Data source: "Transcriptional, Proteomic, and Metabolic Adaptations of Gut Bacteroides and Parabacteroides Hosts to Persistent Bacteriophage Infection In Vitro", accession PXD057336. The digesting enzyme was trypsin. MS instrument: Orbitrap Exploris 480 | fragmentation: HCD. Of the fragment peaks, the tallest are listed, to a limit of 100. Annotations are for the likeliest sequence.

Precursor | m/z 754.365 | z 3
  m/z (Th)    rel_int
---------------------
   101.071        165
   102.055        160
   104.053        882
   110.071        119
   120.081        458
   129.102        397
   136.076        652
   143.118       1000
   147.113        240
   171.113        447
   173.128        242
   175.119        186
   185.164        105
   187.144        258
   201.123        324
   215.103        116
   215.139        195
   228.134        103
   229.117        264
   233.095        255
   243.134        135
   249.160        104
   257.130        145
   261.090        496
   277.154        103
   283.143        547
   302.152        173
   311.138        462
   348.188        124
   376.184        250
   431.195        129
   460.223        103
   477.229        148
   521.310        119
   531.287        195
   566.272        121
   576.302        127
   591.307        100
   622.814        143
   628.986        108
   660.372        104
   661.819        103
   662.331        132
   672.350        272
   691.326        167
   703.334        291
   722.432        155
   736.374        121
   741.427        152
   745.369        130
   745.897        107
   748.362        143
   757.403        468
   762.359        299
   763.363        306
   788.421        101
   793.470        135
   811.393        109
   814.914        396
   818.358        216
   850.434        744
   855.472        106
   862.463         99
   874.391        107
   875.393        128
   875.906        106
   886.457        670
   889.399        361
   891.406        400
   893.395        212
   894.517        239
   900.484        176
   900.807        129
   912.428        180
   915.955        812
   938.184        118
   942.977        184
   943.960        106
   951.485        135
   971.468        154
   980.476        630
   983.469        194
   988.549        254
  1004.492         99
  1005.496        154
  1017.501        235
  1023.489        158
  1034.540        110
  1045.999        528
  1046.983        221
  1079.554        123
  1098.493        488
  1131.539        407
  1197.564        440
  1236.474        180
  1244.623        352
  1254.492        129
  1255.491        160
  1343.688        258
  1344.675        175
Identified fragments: 143.118 [a2+] | 104.053 [imm M] | 915.955 [y17++] | 850.434 [y16++] | 980.476 [y18++] | 1045.999 [y19++] | 757.403 [y14++] | 171.113 [b2+] | 1131.539 [y10+] | 814.914 [y15++] | 889.399 [y8+] | 703.334 [y6+] | 672.350 [y12++] | 1343.688 [y12+] | 1017.501 [y9+] | 818.358 [y7+] | 531.287 [y4+] | 175.119 [y1+] | 302.152 [b3+] | 102.055 [imm E] | 971.468 [y18-H2O++] | 622.814 [y11++] | 748.362 [precursor-H2O+++] | 431.195 [b4+] | 566.272 [y10++]
Putative peptide: GIMEMADGIVINKADGDNLER
Confidence: confident
Cleavages seen: 15 of 20 | Measured neutral mass: 2260.073 Da | Stretches of unproven order: G1-I2, G8-I9, G16-D17, N18-E20
Looks chimeric with: YDTMHGQFDGTIEADVENSK, 3+, precursor 752.99. Ions: 147.113 [y1+] | 348.188 [y3+] | 477.229 [y4+] | 576.302 [y5+] | 691.326 [y6+] | 762.359 [y7+] | 891.406 [y8+] | 1004.492 [y9+]